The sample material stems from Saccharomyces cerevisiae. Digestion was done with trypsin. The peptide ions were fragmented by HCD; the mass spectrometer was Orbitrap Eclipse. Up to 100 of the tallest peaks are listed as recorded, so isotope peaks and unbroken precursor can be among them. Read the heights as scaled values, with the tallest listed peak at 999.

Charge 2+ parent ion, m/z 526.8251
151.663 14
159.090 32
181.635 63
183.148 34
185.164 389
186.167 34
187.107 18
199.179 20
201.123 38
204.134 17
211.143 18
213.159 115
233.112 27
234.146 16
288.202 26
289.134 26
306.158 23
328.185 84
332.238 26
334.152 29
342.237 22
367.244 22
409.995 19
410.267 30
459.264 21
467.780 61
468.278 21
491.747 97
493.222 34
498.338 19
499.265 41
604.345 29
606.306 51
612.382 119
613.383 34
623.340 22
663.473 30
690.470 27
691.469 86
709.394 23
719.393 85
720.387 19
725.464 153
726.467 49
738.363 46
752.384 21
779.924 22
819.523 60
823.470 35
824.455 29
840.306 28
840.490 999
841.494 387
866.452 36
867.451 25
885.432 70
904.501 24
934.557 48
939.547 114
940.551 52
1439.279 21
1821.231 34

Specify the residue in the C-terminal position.
The residue is leucine or isoleucine (L/I).

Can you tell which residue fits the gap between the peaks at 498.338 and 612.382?
Spacing 114.044 -> asparagine (N), residue mass 114.043.

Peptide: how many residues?
Its length is 9 residues.

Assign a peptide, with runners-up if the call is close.
#1 LVDLNRPLL | 0.99

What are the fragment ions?
183.148 (PL-CO internal); 185.164 (a2); 186.167 (a2 M+1); 211.143 (PL internal); 213.159 (b2); 328.185 (b3); 342.237 (y3); 367.244 (RPL internal); 498.338 (y4); 612.382 (y5); 613.383 (y5 M+1); 725.464 (y6); 726.467 (y6 M+1); 823.470 (y7-NH3); 840.490 (y7); 841.494 (y7 M+1)

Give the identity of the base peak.
m/z 840.490 is y7: the last 7 residues (DLNRPLL), charge 1+.